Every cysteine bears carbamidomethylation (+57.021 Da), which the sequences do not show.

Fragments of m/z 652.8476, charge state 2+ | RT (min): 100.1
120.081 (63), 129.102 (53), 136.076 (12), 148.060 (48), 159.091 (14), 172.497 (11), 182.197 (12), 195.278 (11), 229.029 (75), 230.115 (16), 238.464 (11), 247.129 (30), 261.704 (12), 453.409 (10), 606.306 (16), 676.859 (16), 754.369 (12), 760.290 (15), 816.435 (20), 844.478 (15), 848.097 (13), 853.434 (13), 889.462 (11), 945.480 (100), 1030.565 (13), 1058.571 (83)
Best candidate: KSFWGPLELVE, probability 0.99
Modified residues: none; Chemical formula: C63H93N13O17; Monoisotopic mass: 1303.6812 Da; Share of listed intensity explained: 53%; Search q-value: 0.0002; From protein: Protein RUFY3 (RUFY3, Q7L099); Residues: 127-137; Taxon: Homo sapiens; Measured neutral mass: 1303.681 Da
Peak annotations: 148.060 y1 | 247.129 y2 | 606.306 b5 | 816.435 b7 | 945.480 b8 | 1058.571 b9 | 120.081 imm. F | 159.091 imm. W

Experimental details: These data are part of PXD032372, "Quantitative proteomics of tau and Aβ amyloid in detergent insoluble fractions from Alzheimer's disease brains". The specimen is from Homo sapiens. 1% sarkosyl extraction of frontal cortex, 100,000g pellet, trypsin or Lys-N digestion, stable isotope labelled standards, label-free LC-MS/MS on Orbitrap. The protease used was Lys-N. Instrument: Orbitrap Eclipse, HCD.